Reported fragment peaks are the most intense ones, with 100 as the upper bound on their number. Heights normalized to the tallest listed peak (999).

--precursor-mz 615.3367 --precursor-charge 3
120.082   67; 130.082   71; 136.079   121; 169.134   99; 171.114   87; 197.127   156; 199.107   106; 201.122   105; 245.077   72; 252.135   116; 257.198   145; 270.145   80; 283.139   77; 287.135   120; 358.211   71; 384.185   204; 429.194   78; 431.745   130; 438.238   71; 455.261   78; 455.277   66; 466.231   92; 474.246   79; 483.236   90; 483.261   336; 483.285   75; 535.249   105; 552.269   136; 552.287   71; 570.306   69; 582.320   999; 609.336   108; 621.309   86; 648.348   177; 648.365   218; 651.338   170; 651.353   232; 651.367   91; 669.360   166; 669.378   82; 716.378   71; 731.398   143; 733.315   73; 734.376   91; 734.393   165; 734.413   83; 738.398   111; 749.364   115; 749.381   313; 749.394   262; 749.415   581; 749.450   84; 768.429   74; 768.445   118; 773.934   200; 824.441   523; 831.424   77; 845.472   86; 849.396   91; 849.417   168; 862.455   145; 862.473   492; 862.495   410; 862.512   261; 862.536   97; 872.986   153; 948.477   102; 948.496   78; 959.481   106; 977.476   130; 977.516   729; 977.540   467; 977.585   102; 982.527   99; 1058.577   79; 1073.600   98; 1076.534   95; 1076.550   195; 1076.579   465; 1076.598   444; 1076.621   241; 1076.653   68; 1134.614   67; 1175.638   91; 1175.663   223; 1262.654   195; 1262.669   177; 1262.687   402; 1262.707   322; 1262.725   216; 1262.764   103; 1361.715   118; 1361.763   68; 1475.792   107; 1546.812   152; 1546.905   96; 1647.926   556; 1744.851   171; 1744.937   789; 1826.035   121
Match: VPTANVSVVDLTCRLEK (0.99)
PTMs: none
Chemical formula: C79H138N22O26S
Calculated monoisotopic mass: 1842.9873 Da
Precursor mass error: +0.5 ppm
Share of listed intensity explained: 50%
Cleavages seen: 13 of 16
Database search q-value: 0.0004
Protein match: Glyceraldehyde-3-phosphate dehydrogenase (GAPDH, P04406)
Species: Homo sapiens
Assignments: 648.348 [y5], 749.394 [y6], 862.473 [y7], 431.745 [y7^2], 977.516 [y8], 1076.579 [y9], 1175.638 [y10], 1262.669 [y11], 1361.763 [y12], 1475.792 [y13], 738.398 [y13^2], 1546.812 [y14], 773.934 [y14^2], 1647.926 [y15], 824.441 [y15^2], 1744.937 [y16], 872.986 [y16^2], 197.127 [b2], 483.261 [b5], 582.320 [b6], 669.360 [b7], 768.429 [b8], 982.527 [b10], 849.417 [b16^2], 130.082 [y1-17], 731.398 [y6-18], 845.472 [y7-17], 959.481 [y8-18], 1058.577 [y9-18], 466.231 [b5-17], 651.353 [b7-18], 169.134 [a2], 455.261 [a5], 609.336 [prec-18^3], 171.114 [internal-PT-28], 199.107 [internal-PT], 252.135 [internal-PTA-18], 270.145 [internal-PTA], 287.135 [internal-TAN], 384.185 [internal-PTAN], 474.246 [internal-LTCR]

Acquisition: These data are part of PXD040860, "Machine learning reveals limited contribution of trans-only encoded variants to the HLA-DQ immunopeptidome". The specimen is from Homo sapiens. The sample: run type: fraction series; strain: IHW09060; material: HLA-homozygous B lymphoblastoid cells; medium: RPMI with 15% fetal bovine serum and sodium pyruvate; extract: HLA-DQ-bound peptides (SPVL3 antibody affinity eluate); fraction: RP-HPLC fraction 23. Which protease was used? None; the peptides were measured undigested. Instrument used: TripleTOF 5600.